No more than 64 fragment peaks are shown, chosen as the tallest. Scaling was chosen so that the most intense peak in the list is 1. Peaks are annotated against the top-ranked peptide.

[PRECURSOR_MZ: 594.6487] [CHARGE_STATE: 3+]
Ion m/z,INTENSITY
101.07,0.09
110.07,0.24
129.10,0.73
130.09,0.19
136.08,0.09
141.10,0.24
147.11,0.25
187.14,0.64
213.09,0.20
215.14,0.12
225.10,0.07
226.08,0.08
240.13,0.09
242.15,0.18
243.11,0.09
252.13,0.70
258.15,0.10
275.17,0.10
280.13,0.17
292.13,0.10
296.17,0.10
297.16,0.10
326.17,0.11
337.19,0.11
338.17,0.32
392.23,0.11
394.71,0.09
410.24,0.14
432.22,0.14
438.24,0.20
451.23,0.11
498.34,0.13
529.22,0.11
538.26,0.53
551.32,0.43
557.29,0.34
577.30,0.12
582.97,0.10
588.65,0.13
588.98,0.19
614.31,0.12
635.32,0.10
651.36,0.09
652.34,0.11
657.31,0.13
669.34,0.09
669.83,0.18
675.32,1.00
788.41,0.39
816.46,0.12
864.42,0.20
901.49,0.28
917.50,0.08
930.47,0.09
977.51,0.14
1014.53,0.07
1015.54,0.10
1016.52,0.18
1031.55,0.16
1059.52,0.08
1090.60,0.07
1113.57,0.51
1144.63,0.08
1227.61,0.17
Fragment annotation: no assignments
Sequence: not identified
Measured neutral mass: 1780.924 Da

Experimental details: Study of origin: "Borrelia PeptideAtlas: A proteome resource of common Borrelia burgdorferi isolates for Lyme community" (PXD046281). The sample comes from Borreliella burgdorferi. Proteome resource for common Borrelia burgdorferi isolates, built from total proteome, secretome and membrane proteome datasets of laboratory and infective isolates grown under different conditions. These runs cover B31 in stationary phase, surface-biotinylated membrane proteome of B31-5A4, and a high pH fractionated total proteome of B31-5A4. Recorded for this sample: run type: fraction series; strain: B31-5A4; extract: total proteome, high pH reversed-phase fractionation; fraction: fraction 7.